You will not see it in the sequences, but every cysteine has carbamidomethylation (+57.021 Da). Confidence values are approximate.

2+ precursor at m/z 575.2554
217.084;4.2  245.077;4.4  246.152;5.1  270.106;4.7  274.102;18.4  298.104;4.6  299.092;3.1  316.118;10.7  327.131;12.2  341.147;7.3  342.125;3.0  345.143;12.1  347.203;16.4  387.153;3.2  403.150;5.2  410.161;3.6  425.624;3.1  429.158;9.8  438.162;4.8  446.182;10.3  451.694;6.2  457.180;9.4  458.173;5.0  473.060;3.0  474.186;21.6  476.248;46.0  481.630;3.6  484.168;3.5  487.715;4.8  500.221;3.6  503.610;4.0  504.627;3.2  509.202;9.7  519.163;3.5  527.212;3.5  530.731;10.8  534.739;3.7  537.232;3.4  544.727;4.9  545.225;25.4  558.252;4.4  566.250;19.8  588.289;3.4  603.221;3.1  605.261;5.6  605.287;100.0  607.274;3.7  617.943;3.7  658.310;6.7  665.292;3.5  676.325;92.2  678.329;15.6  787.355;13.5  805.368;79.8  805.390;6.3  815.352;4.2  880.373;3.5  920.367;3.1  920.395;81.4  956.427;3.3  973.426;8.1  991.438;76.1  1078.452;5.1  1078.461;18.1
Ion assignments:
m/z 217.084: int(DE-CO)
m/z 245.077: int(DE)
m/z 246.152: y2
m/z 274.102: int(SAD)
m/z 327.131: b4-H2O
m/z 345.143: b4
m/z 347.203: y3
m/z 387.153: int(ADEA)
m/z 451.694: y8-H2O(2+)
m/z 474.186: b5
m/z 476.248: y4
m/z 487.715: y9-NH3(2+)
m/z 527.212: b6-H2O
m/z 530.731: y10-H2O(2+)
m/z 545.225: b6
m/z 566.250: precursor-H2O(2+)
m/z 605.287: y5
m/z 658.310: y6-H2O
m/z 676.325: y6
m/z 787.355: y7-H2O
m/z 805.368: y7
m/z 920.395: y8
m/z 973.426: y9-H2O
m/z 991.438: y9
m/z 1078.461: y10
Interpretation: ASADEAEETAR
Confidence: confident, 99%
Molecular formula: C44H72N14O22
Intensity explained: 78%
Bond coverage: 9 of 10
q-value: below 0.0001
Protein match: SDR pteridine reductase (CCNA_00422, A0A0H3C5D6)
Precursor neutral mass: 1148.496 Da

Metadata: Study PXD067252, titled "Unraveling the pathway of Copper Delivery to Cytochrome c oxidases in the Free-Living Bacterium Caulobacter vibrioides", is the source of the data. The sample was obtained from Caulobacter vibrioides NA1000. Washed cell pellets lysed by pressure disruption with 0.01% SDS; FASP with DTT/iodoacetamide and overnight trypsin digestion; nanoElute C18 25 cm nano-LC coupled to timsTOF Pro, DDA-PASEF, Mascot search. The sample: strain: NA1000; material: whole cells. The proteins had been digested by trypsin. Instrument | timsTOF Pro.